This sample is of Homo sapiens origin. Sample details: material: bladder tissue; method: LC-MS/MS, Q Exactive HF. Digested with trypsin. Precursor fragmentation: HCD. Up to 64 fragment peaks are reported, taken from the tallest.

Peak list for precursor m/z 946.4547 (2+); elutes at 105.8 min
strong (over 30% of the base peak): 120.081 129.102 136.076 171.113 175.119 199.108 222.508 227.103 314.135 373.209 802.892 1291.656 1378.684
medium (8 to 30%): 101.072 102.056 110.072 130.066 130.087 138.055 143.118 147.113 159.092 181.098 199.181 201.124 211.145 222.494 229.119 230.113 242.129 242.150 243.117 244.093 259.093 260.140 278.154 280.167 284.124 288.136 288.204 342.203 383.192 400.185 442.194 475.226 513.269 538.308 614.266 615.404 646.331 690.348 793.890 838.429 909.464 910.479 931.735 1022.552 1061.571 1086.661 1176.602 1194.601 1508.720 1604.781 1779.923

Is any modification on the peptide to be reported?
No, none to report.

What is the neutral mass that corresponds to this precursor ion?
1890.895 Da [(m/z − 1.00728) × 2].

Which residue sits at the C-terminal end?
Lysine, i.e. K.

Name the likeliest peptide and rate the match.
WTPESPGDLAWNFLMK
Chance of being right: 0.99

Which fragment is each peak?
102.056 -> imm E, 120.081 -> imm F, 129.102 -> y_1-H2O, 130.087 -> y_1-NH3, 147.113 -> y_1, 159.092 -> imm W, 260.140 -> a_2, 278.154 -> y_2, 288.136 -> b_2, 314.135 -> int PES, 383.192 -> int PGDL, 538.308 -> y_4, 646.331 -> y_11++, 793.890 -> y_14-H2O++, 802.892 -> y_14++, 838.429 -> y_6, 909.464 -> y_7, 1022.552 -> y_8, 1194.601 -> y_10, 1291.656 -> y_11, 1378.684 -> y_12, 1604.781 -> y_14